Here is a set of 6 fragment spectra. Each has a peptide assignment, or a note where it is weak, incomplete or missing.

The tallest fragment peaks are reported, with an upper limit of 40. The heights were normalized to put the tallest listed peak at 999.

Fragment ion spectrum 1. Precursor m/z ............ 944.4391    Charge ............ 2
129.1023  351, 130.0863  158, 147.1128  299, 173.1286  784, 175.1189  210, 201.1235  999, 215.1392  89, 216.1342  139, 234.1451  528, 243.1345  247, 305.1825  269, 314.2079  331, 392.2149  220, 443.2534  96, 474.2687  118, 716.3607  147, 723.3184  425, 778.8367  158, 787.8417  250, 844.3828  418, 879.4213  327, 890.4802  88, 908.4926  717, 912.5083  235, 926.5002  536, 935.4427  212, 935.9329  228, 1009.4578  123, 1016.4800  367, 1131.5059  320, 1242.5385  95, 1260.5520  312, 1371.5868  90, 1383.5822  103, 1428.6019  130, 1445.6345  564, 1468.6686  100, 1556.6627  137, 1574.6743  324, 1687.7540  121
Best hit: SLLEGQEDHYN(-nh3)NLSASK (confidence 35%) / SLLEGQEDHYNN(-nh3)LSASK (confidence 35%)
Ions assigned for the first candidate: 201.1235 b2, 173.1286 a2, 1445.6345 y13, 234.1451 y2, 723.3184 y13(2+), 844.3828 y15(2+), 1016.4800 y9, 129.1023 y1-H2O, 314.2079 b3, 879.4213 y8, 1574.6743 y14, 1131.5059 y10, 1260.5520 y11, 147.1128 y1, 305.1825 y3, 787.8417 y14(2+), 243.1345 LE internal, 935.9329 prec-NH3(2+), 392.2149 y4, 935.4427 prec-H2O(2+), 130.0863 y1-NH3, 778.8367 y14-H2O(2+), 716.3607 y7, 216.1342 y2-H2O, 1556.6627 y14-H2O, 1428.6019 y13-NH3, 1009.4578 b9, 1687.7540 y15, 1383.5822 b12, 443.2534 b4, 1242.5385 y11-H2O, 1371.5868 y12-NH3, 215.1392 LE-CO internal

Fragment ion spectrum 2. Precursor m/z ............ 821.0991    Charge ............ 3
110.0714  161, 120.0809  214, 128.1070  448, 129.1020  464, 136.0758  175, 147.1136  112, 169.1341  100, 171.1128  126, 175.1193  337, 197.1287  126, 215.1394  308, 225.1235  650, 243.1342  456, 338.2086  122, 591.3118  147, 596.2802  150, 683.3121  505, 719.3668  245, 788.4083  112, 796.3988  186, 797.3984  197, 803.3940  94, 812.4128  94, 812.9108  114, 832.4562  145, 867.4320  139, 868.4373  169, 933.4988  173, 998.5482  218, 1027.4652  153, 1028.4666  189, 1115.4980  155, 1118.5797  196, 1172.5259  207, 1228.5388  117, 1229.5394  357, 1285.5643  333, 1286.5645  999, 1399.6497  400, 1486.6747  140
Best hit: VPTQPH(cam)APIPTFGQTIQTTVDR (confidence 35%)
Ions assigned: 175.1193 y1, 719.3668 y6, 998.5482 b9, 120.0809 imm(F), 1118.5797 y10, 933.4988 y8, 868.4373 b8-NH3, 110.0714 imm(H), 591.3118 y5, 832.4562 y7, 197.1287 b2, 788.4083 b7, 169.1341 a2

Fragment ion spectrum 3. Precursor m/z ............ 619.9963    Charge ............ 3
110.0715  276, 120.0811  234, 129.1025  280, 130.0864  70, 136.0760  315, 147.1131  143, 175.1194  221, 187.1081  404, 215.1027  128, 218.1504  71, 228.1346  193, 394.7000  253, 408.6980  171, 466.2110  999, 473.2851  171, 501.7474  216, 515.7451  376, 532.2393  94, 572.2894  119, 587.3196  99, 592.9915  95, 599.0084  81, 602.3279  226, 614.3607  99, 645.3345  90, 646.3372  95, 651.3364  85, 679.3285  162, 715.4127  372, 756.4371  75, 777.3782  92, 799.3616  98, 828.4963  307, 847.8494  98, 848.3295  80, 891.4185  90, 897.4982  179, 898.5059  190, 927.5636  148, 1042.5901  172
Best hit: GGRHP(ox)SAHDVILEGAGLR (confidence 20%) / GGRH(ox)PSAHDVILEGAGLR (confidence 15%)
Ions assigned for the first candidate: 466.2110 b9(2+), 187.1081 DV-CO internal, 515.7451 b10(2+), 715.4127 y7, 828.4963 y8, 110.0715 imm(H), 602.3279 y6, 175.1194 y1, 1042.5901 y10, 408.6980 b8(2+), 473.2851 y5, 679.3285 b7, 927.5636 y9, 215.1027 DV internal, 572.2894 b11(2+), 799.3616 b8-NH3, 777.3782 b16-NH3(2+), 651.3364 a7

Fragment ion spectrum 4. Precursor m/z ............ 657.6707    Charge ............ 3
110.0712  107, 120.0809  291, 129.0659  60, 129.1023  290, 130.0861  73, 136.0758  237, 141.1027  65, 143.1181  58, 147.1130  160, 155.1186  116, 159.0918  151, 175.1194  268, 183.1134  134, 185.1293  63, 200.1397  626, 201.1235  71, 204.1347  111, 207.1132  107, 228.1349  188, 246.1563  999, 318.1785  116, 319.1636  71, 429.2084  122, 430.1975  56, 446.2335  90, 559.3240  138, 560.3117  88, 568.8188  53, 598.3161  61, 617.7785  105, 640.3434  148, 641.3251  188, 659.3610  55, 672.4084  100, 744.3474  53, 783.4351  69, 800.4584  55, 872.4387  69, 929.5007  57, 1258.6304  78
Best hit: NLGNWKEEAQ(deam)QLLQNGK (confidence 90%)
Mods: deamidation on Q10
Matched intensity: 42%
Bond coverage: 10 of 16
Organism: Homo sapiens
Ions assigned: 200.1397 a2, 129.1023 y1-H2O, 228.1349 b2, 147.1130 y1, 159.0918 imm(W), 559.3240 y5, 429.2084 y4-NH3, 318.1785 y3, 204.1347 y2, 672.4084 y6, 446.2335 y4, 1258.6304 y11, 130.0861 y1-NH3, 872.4387 y15(2+), 783.4351 y7-NH3, 929.5007 y8, 800.4584 y7

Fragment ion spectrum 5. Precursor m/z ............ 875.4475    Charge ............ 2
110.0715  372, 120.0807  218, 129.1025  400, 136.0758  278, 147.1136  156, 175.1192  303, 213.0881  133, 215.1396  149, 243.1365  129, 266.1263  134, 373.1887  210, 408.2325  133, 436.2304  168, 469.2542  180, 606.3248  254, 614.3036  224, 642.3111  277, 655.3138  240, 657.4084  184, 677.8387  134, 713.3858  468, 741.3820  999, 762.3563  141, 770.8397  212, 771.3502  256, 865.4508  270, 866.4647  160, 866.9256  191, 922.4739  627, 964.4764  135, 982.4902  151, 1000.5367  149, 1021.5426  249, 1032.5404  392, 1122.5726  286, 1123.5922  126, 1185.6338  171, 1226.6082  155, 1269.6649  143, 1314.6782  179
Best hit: AH(cam)AVEGQVEDVVGNLR (confidence 30%) / (cam)-AHAVEGQVEDVVGNLR (confidence 10%)
Ions assigned for the first candidate: 110.0715 imm(H), 175.1192 y1, 866.9256 prec-NH3(2+), 657.4084 y6, 1314.6782 y12, 1185.6338 y11, 436.2304 b4, 1000.5367 y9, 266.1263 b2

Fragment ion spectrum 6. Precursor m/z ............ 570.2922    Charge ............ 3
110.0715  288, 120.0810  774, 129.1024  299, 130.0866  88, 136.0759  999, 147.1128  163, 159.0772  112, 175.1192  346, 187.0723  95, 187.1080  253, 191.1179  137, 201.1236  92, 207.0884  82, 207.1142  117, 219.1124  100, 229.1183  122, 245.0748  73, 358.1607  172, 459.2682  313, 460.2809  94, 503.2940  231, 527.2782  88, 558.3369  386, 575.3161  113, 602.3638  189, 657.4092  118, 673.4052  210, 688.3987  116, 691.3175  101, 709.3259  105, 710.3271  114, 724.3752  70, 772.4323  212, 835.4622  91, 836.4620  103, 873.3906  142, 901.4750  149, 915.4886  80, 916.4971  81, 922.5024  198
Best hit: AH(ox)AVEGQVEDVVGNLR (confidence 35%)
Ions assigned: 558.3369 y5, 175.1192 y1, 459.2682 y4, 110.0715 imm(H), 772.4323 y7, 901.4750 y8, 657.4092 y6, 709.3259 b7, 691.3175 b7-H2O, 207.0884 b2-H2O

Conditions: organism=Homo sapiens. Proteins were digested with trypsin. Mass spectrometer used: Q Exactive HF.